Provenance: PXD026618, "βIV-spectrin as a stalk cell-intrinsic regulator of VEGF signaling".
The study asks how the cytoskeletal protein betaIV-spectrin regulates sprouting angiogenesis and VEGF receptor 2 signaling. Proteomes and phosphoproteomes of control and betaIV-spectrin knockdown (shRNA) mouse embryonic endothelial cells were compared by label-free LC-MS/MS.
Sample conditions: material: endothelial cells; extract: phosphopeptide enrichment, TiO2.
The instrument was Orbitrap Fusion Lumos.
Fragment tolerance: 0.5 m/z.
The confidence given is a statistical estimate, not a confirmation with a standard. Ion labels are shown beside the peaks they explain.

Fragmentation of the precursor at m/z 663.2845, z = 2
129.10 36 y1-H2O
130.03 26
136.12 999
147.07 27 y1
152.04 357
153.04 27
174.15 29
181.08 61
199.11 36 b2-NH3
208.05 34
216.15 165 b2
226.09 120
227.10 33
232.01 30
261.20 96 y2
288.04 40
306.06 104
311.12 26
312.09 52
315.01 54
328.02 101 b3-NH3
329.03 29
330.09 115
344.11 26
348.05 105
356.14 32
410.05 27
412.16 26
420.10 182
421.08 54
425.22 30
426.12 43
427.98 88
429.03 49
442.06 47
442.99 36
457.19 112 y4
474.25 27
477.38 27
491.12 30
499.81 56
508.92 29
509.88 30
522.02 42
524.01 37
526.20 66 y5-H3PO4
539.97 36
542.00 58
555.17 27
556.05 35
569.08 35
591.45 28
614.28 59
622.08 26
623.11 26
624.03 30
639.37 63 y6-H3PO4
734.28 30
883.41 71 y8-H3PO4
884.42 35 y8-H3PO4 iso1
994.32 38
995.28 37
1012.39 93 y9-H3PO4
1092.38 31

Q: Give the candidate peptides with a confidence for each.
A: SQEDEIS(ph)PVNK
Match probability: 99%
Next best: none close

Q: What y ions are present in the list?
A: y1, y2 and y4.

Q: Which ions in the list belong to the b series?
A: b2.

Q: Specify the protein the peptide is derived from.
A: Telomere-associated protein RIF1 (Rif1, Q6PR54), residues 2138 to 2148.